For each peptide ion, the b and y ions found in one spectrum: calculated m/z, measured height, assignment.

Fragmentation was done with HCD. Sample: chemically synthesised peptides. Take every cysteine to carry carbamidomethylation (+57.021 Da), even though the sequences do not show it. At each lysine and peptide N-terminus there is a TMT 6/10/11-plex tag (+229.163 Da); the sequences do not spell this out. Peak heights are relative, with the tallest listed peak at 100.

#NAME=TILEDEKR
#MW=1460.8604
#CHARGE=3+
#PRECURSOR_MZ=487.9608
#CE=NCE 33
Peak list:
175.119 | 24.0 y1
266.692 | 64.0 y2^2+
331.218 | 100.0 b1
388.727 | 35.0 y4^2+
444.302 | 25.0 b2
509.790 | 7.0 y6^2+
557.386 | 21.0 b3
566.332 | 12.0 y7^2+
644.382 | 29.0 b7^2+
686.429 | 22.0 b4
801.456 | 51.0 b5
930.498 | 17.0 b6

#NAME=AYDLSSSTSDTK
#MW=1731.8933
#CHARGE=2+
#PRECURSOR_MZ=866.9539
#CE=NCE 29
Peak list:
301.207 | 8.0 b1
376.276 | 7.0 y1
464.271 | 4.0 b2
477.323 | 18.0 y2
579.298 | 20.0 b3
592.350 | 2.0 y3
679.382 | 3.0 y4
692.382 | 4.0 b4
779.414 | 3.0 b5
780.430 | 4.0 y5
867.462 | 100.0 y6
953.478 | 1.0 b7
954.494 | 4.0 y7
1041.526 | 5.0 y8
1154.610 | 7.0 y9
1256.584 | 7.0 b10
1269.637 | 3.0 y10
1357.632 | 1.0 b11
1432.700 | 2.0 y11

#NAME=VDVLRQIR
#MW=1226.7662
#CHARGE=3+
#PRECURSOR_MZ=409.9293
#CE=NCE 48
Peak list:
175.119 | 36.0 y1
286.685 | 1.0 y4^2+
288.203 | 8.0 y2
329.239 | 21.0 b1
392.761 | 10.0 y6^2+
406.763 | 5.0 b5^2+
416.262 | 13.0 y3
444.266 | 100.0 b2
450.275 | 1.0 y7^2+
543.334 | 12.0 b3
656.418 | 3.0 b4

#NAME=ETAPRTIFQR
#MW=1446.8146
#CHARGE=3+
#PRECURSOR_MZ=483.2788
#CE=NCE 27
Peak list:
175.119 | 77.0 y1
225.627 | 4.0 y3^2+
303.178 | 5.0 y2
332.692 | 5.0 y5^2+
359.213 | 41.0 b1
392.729 | 65.0 b5^2+
443.253 | 15.0 b6^2+
450.246 | 39.0 y3
459.269 | 28.0 y7^2+
460.260 | 35.0 b2
494.788 | 12.0 y8^2+
499.795 | 47.0 b7^2+
531.298 | 67.0 b3
545.312 | 98.0 y9^2+
563.330 | 17.0 y4
573.329 | 68.0 b8^2+
637.359 | 100.0 b9^2+
664.378 | 30.0 y5

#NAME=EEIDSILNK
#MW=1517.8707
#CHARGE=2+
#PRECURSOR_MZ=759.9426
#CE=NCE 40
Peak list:
359.213 | 69.0 b1
376.276 | 65.0 y1
488.255 | 100.0 b2
490.319 | 57.0 y2
601.339 | 23.0 b3
603.403 | 50.0 y3
716.366 | 95.0 b4
716.487 | 9.0 y4
803.398 | 50.0 b5
803.519 | 26.0 y5
916.482 | 25.0 b6
918.546 | 16.0 y6
1029.567 | 15.0 b7
1031.630 | 7.0 y7
1143.609 | 7.0 b8
1160.672 | 7.0 y8

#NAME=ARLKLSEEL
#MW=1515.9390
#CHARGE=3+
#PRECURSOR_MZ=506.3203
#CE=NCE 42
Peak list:
132.102 | 100.0 y1
229.158 | 38.2 b2^2+
261.145 | 5.9 y2
301.207 | 20.6 b1
457.308 | 17.7 b2
464.329 | 14.7 b4^2+
520.871 | 5.9 b5^2+
564.387 | 14.7 b6^2+
570.393 | 41.2 b3
608.877 | 8.8 y8^2+
628.908 | 23.5 b7^2+
693.429 | 11.8 b8^2+
947.561 | 8.8 y6
1060.645 | 5.9 y7

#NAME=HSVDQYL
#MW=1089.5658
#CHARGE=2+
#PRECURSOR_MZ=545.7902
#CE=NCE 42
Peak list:
132.102 | 11.0 y1
295.165 | 9.0 y2
334.682 | 53.0 b4^2+
367.229 | 48.0 b1
398.711 | 6.0 b5^2+
454.261 | 57.0 b2
553.330 | 21.0 b3
668.357 | 100.0 b4
796.415 | 28.0 b5

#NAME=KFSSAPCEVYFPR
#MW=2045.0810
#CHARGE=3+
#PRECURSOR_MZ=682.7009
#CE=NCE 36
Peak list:
175.119 | 6.0 y1
272.172 | 7.0 y2
294.218 | 5.0 b1^2+
367.752 | 4.0 b2^2+
411.268 | 9.0 b3^2+
419.240 | 5.0 y3
454.784 | 21.0 b4^2+
490.302 | 23.0 b5^2+
534.253 | 7.0 y8^2+
538.829 | 2.0 b6^2+
582.303 | 8.0 y4
587.428 | 2.0 b1
618.844 | 7.0 b7^2+
681.372 | 11.0 y5
683.365 | 100.0 b8^2+
732.900 | 24.0 b9^2+
810.414 | 7.0 y6
814.431 | 9.0 b10^2+
821.529 | 2.0 b3
887.966 | 2.0 b11^2+
908.561 | 6.0 b4
936.492 | 3.0 b12^2+
970.445 | 10.0 y7
979.598 | 9.0 b5
1067.498 | 29.0 y8
1138.535 | 5.0 y9
1225.567 | 6.0 y10
1312.599 | 5.0 y11
1459.667 | 5.0 y12